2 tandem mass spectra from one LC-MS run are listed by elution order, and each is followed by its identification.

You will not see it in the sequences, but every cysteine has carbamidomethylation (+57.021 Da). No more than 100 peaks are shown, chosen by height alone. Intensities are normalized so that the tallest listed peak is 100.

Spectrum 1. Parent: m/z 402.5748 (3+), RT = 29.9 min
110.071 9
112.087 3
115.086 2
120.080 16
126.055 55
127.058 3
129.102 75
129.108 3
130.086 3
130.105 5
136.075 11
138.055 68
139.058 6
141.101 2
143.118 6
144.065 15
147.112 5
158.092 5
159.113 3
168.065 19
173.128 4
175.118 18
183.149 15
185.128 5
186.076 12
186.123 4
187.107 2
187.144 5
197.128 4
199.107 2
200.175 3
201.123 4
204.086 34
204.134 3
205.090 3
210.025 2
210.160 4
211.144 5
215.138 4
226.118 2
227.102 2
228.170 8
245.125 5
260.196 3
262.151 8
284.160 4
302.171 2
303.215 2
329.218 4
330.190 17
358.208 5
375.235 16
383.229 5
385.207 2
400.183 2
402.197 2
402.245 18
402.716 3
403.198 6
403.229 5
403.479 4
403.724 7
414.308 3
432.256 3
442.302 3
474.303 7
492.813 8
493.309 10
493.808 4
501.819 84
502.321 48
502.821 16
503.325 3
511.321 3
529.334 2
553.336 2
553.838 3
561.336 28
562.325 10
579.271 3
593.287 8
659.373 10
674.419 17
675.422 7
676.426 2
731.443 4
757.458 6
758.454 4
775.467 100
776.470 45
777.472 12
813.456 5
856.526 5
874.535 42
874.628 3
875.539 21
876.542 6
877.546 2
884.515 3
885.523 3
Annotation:
112.09  immonium R-NH3
138.06  oxonium HexNAc fragment
139.06  oxonium HexNAc fragment isotope
144.07  oxonium HexNAc fragment
158.09  y1-NH3
159.11  int(SV-CO)
168.07  oxonium HexNAc-2H2O
173.13  int(VT-CO)
175.12  y1
186.08  oxonium HexNAc-H2O
187.11  int(SV)
187.14  int(TL-CO)
197.13  int(TL-H2O)
200.18  a2
201.12  int(VT)
204.09  oxonium HexNAc
205.09  oxonium HexNAc isotope
210.16  b2-H2O
211.14  b2-NH3
215.14  int(TL)
228.17  b2
245.13  y2-NH3
262.15  y2
284.16  int(TLS-H2O)
302.17  int(TLS)
329.22  b3
358.21  y3-NH3
375.24  y3
414.31  a4
442.30  b4
474.30  y4
501.82  Y0++
502.32  Y0++ isotope
502.82  Y0++ 2nd isotope
503.33  Y0++ 3rd isotope
511.32  b5-H2O
529.33  b5
561.34  y5
674.42  y6
675.42  y6 isotope
676.43  y6 2nd isotope
757.46  y7-H2O
775.47  y7
776.47  y7 isotope
777.47  y7 2nd isotope
856.53  y8-H2O
874.54  y8
875.54  y8 isotope
876.54  y8 2nd isotope
877.55  y8 3rd isotope
Call: KVTLSVLSR with O-linked sugar of composition HexNAc1 (+203.079 Da) (unlocalised)
Confidence in the match: 90%

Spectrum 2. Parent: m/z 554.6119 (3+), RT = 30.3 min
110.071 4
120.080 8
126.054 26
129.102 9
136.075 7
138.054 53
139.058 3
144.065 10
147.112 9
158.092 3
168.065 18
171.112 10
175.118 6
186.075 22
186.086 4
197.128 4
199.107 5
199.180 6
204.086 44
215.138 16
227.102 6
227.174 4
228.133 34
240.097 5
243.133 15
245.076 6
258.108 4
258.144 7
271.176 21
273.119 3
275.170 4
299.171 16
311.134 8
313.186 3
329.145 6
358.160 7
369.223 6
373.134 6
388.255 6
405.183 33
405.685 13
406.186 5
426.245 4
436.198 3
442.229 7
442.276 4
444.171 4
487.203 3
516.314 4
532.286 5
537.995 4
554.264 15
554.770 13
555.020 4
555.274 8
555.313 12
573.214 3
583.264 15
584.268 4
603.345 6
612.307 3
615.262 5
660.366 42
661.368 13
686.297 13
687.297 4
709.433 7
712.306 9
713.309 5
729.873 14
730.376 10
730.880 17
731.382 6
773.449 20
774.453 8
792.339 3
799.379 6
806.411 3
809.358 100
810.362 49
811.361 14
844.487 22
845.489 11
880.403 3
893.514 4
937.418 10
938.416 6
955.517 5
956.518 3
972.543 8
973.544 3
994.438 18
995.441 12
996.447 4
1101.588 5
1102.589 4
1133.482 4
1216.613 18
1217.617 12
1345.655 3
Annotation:
129.10  y1-H2O
138.05  oxonium HexNAc fragment
139.06  oxonium HexNAc fragment isotope
144.07  oxonium HexNAc fragment
147.11  y1
168.07  oxonium HexNAc-2H2O
171.11  int(LG)
186.08  oxonium HexNAc-H2O
204.09  oxonium HexNAc
215.14  a2
240.10  int(EQ-H2O)
243.13  b2
245.08  int(ED)
258.11  int(EQ)
258.14  y2-NH3
273.12  int(GSQ)
275.17  y2
311.13  int(EQA-H2O)
313.19  int(QAL)
329.15  int(EQA)
358.16  b3
373.13  int(DEQ)
388.26  y3
442.23  int(EQAL)
444.17  int(DEQA)
487.20  b4
516.31  y4
603.35  y5
615.26  b5
660.37  y6
661.37  y6 isotope
686.30  b6
687.30  b6 isotope
729.87  Y0++
730.38  Y0++ isotope
730.88  Y0++ 2nd isotope
731.38  Y0++ 3rd isotope
773.45  y7
774.45  y7 isotope
799.38  b7
844.49  y8
845.49  y8 isotope
955.52  y9-NH3
956.52  y9-NH3 isotope
972.54  y9
973.54  y9 isotope
1101.59  y10
1102.59  y10 isotope
1216.61  y11
1217.62  y11 isotope
1345.66  y12
Call: IEDEQALGS(+203.08)QLQK
Confidence in the match: 90%

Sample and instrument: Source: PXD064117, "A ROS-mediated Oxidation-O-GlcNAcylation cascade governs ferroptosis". The sample was obtained from Homo sapiens. Sample details: material: immunoprecipitated FOXK2 protein; extract: FOXK2 immunoprecipitation, S-Trap digest. The protein sample was treated with trypsin for digestion. For these measurements the instrument was Orbitrap Fusion Lumos and fragmentation was done by HCD.